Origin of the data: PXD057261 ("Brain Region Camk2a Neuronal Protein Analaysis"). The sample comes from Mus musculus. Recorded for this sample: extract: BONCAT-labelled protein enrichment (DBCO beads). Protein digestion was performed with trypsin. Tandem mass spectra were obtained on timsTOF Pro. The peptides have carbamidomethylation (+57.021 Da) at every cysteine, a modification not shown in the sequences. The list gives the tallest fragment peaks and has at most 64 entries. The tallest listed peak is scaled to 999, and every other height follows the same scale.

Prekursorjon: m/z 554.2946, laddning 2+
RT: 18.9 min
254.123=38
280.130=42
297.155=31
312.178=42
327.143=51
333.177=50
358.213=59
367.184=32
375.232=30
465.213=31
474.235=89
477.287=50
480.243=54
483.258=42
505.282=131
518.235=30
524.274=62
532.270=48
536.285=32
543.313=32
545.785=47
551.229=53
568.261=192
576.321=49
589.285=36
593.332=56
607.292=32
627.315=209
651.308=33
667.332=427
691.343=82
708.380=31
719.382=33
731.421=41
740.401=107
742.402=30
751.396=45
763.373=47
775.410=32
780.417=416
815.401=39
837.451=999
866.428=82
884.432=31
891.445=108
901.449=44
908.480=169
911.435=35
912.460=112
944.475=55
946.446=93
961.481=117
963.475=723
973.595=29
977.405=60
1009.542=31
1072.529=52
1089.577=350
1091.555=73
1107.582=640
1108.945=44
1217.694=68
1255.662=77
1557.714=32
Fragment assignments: 333.177: y3 | 358.213: PLF internal | 480.243: y4 | 505.282: PLFF internal | 545.785: p-NH3²⁺ | 576.321: PLFFA internal | 627.315: y5 | 691.343: PLFFAD internal | 740.401: y6 | 775.410: b6 | 837.451: y7 | 961.481: b8 | 1107.582: p
Likeliest peptide: (fo)-NKPLFFADK (medium, 65%); or NK(fo)PLFFADK (very low, 5%); or other (very low, 30%)
The doubt is over which residue is modified.